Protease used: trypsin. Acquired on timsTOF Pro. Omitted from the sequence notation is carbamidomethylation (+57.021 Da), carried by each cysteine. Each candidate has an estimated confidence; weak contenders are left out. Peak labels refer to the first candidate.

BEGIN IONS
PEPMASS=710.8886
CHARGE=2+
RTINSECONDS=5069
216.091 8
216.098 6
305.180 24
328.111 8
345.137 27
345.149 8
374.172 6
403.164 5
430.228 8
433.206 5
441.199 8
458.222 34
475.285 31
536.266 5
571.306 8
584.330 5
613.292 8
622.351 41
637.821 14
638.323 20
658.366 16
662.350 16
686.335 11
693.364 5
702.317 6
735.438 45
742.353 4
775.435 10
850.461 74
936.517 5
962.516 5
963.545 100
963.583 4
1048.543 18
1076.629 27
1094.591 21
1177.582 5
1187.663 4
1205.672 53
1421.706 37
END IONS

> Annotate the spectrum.
305.18 [y(3)] | 475.29 [y(5)] | 622.35 [y(6)] | 735.44 [y(7)] | 850.46 [y(8)] | 963.55 [y(9)] | 1076.63 [y(10)] | 1205.67 [y(11)] | 216.10 [b(2)] | 345.14 [b(3)] | 458.22 [b(4)] | 571.31 [b(5)] | 686.34 [b(6)] | 1187.66 [y(11)-H2O] | 658.37 [y(12)-H2O²⁺] | 328.11 [b(3)-NH3] | 441.20 [b(4)-NH3] | 430.23 [a(4)] | 433.21 [int(DIFG)]

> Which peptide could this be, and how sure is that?
  SQELLDIFGISAK, probability 99%
Probably mixed in: FPESWLWTDIK (2+), giving 374.17 [b(3)] | 662.35 [y(5)] | 775.44 [y(6)] | 1048.54 [y(8)] | 1177.58 [y(9)]